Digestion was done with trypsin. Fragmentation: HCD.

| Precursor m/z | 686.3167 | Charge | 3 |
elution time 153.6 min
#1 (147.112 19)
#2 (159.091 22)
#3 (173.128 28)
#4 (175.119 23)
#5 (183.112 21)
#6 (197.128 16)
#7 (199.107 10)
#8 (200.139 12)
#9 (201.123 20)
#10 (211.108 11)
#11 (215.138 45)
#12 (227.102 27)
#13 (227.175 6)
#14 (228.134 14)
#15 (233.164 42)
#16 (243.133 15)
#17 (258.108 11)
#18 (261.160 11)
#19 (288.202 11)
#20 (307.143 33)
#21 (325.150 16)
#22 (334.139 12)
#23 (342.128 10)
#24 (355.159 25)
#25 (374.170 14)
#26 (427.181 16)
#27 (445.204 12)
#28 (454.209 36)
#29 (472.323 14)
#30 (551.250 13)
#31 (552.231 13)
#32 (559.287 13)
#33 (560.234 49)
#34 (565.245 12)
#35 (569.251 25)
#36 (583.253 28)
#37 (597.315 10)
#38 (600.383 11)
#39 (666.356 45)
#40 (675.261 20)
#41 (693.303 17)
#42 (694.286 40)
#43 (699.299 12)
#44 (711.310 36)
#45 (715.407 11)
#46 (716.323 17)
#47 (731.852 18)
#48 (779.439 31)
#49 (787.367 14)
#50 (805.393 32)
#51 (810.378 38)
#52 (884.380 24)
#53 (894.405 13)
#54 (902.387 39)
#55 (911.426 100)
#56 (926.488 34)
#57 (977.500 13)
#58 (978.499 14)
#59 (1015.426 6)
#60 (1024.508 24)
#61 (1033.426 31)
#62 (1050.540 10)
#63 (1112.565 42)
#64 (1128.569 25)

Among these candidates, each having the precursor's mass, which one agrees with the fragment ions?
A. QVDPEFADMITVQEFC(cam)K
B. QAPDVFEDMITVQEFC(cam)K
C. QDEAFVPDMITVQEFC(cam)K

The peptide is QVDPEFADMITVQEFC(cam)K (A).

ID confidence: 99%
Annotated peaks:
147.112 y1
307.143 y2
454.209 y3
583.253 y4
711.310 y5
810.378 y6
911.426 y7
1024.508 y8
228.134 b2
569.251 b5
716.323 b6
787.367 b7
902.387 b8
1033.426 b9
565.245 y4-H2O
693.303 y5-H2O
694.286 y5-NH3
894.405 y7-NH3
211.108 b2-NH3
325.150 b3-H2O
551.250 b5-H2O
552.231 b5-NH3
699.299 b6-NH3
884.380 b8-H2O
200.139 a2
173.128 internal TV-CO
183.112 internal TV-H2O
197.128 internal IT-H2O
199.107 internal PE-CO
201.123 internal TV
215.138 internal IT
227.102 internal PE
258.108 internal QE
334.139 internal FAD
342.128 internal DPE
374.170 internal PEF
445.204 internal PEFA
560.234 internal PEFAD